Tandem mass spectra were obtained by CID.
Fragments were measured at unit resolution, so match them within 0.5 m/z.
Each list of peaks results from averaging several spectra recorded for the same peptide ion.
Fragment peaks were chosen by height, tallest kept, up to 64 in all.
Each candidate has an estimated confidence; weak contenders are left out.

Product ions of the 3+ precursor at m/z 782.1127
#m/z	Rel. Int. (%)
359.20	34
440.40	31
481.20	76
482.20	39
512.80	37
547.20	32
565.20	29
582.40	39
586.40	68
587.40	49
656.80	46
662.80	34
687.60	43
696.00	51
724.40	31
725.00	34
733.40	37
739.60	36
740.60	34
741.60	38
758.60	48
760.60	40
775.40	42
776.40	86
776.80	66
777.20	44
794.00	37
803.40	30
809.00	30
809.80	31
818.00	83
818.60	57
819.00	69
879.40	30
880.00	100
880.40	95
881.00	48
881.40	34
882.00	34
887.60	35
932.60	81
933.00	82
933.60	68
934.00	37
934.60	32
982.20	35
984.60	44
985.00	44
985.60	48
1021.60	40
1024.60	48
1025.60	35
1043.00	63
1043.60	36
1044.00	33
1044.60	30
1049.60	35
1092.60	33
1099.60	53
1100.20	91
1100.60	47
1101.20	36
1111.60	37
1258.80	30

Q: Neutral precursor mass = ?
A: 2343.316 Da, which is the difference m/z − 1.00728 multiplied by 3.

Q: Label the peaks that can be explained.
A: {"880.00": "b17^2", "776.40": "precursor-H2O^3", "818.00": "y15^2", "933.00": "y17^2", "481.20": "b5", "586.40": "y5", "1043.00": "b20^2", "1099.60": "b21^2", "1024.60": "y9", "758.60": "y7", "1021.60": "b10", "582.40": "b6", "794.00": "b15^2", "1111.60": "y10", "982.20": "y18^2", "1025.60": "y9+i", "887.60": "y8", "662.80": "y12^2 or b19^3", "359.20": "y3", "809.00": "y15-H2O^2", "565.20": "b6-NH3"}

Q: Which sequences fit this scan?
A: Q[-17.0265]VGNVTKPTIVISHEGDKVVIK
Confidence: 0.99

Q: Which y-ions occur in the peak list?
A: y3, y5, y7, y8, y9, y10, y15, y17 and y18.